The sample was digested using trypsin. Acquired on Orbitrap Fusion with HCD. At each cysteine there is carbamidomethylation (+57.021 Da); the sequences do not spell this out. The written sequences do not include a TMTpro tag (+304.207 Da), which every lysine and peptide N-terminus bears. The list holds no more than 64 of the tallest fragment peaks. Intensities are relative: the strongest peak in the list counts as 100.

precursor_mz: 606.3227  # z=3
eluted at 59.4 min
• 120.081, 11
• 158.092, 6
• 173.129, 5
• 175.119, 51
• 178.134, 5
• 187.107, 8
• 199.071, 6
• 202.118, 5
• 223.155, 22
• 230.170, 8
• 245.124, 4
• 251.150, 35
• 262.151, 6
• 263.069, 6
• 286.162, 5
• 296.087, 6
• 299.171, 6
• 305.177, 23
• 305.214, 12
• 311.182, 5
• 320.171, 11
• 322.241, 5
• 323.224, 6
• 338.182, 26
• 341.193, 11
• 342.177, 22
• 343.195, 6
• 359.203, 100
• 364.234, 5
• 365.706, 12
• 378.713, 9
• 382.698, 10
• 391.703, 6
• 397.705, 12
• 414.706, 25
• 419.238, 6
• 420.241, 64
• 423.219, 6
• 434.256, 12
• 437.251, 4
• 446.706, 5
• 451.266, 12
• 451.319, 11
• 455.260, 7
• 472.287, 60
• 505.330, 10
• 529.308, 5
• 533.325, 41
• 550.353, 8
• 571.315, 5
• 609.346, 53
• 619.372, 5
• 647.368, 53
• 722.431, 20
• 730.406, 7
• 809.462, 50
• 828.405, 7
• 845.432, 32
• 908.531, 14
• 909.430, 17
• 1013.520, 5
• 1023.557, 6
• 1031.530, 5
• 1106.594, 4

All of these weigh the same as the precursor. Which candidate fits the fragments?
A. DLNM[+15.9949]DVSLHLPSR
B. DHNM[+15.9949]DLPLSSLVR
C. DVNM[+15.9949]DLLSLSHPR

A, sequence DLNM[+15.9949]DVSLHLPSR.

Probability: 0.99
Assignments:
y(1): 175.119
y(2): 262.151
y(3): 359.203
y(4): 472.287
y(5): 609.346
y(5)^2+: 305.177
y(6): 722.431
y(7): 809.462
y(8): 908.531
y(9): 1023.557
b(1): 420.241
b(2): 533.325
b(3): 647.368
b(5): 909.430
y(1)-NH3: 158.092
y(2)-NH3: 245.124
y(3)-H2O: 341.193
y(3)-NH3: 342.177
y(4)-NH3: 455.260
y(10)-CH4SO: 1106.594
b(4)-CH4SO: 730.406
b(5)-CH4SO: 845.432
b(7)-CH4SO: 1031.530
a(2): 505.330
a(3): 619.372
int. VS: 187.107
int. LH-CO: 223.155
int. LH: 251.150
int. M[+15.9949]D: 263.069
int. SLH-H2O: 320.171
int. SLH: 338.182
int. LHL: 364.234
int. VSLH: 437.251
int. SLHL: 451.266
cleaved tag: 305.214